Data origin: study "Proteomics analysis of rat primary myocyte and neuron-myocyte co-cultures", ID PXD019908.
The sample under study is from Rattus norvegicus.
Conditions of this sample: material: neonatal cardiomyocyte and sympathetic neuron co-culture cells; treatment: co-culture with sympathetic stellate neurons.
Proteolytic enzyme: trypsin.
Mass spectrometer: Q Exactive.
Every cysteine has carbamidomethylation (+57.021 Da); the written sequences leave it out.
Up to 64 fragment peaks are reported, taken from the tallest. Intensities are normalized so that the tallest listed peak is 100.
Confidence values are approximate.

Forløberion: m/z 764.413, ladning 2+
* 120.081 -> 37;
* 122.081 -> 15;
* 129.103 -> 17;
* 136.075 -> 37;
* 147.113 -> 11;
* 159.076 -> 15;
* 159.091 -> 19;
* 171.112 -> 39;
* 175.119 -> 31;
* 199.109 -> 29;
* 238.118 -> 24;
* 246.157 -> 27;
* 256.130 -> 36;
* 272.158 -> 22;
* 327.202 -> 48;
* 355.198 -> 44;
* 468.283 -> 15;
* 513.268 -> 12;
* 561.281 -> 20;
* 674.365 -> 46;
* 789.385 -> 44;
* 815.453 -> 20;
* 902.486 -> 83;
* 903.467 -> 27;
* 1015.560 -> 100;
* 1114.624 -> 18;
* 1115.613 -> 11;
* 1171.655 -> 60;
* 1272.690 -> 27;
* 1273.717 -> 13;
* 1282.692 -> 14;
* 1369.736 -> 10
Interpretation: ASPTGVILDLWEAR
Confidence: 99%
PTMs: none
Elemental formula: C69H110N18O21
Share of listed intensity explained: 73%
Cleavages seen: 11 of 13
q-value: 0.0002
From protein: Netrin receptor UNC5B (Unc5b, O08722)
Residues: 900-913
Peaks accounted for: b2 159.076, W immonium 159.091, internal PT-CO 171.112, y1 175.119, internal PT 199.109, b3-H2O 238.118, y2 246.157, b3 256.130, internal PTGV 355.198, internal PTGVI 468.283, b6 513.268, y4 561.281, y5 674.365, y6 789.385, y7 902.486, y8 1015.560, y9 1114.624, y10 1171.655, y11 1272.690, b12 1282.692, y12 1369.736